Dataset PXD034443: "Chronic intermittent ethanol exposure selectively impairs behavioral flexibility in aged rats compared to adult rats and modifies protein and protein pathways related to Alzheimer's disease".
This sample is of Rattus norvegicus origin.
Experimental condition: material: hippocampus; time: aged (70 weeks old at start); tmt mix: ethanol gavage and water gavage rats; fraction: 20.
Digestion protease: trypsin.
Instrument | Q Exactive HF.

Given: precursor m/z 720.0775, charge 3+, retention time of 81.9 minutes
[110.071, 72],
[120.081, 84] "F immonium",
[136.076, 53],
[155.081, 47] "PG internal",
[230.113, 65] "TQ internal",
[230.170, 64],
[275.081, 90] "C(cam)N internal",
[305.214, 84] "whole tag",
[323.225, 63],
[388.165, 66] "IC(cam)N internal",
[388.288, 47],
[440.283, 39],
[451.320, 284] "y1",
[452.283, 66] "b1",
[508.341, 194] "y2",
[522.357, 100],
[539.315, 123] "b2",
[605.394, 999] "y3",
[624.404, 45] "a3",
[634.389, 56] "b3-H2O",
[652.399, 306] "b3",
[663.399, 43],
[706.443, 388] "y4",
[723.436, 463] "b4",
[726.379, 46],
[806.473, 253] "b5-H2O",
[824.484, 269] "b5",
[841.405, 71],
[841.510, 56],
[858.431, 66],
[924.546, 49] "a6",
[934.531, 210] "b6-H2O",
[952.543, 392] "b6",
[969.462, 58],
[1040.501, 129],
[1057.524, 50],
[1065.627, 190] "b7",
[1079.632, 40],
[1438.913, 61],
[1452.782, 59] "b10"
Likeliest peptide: (tmtpro)-FSIATQIC(cam)NITPGK(tmtpro) (confidence 99%)
Theoretical neutral mass: 2157.2113 Da
Precursor error: -0.3 ppm
Cleavages seen: 11 of 13
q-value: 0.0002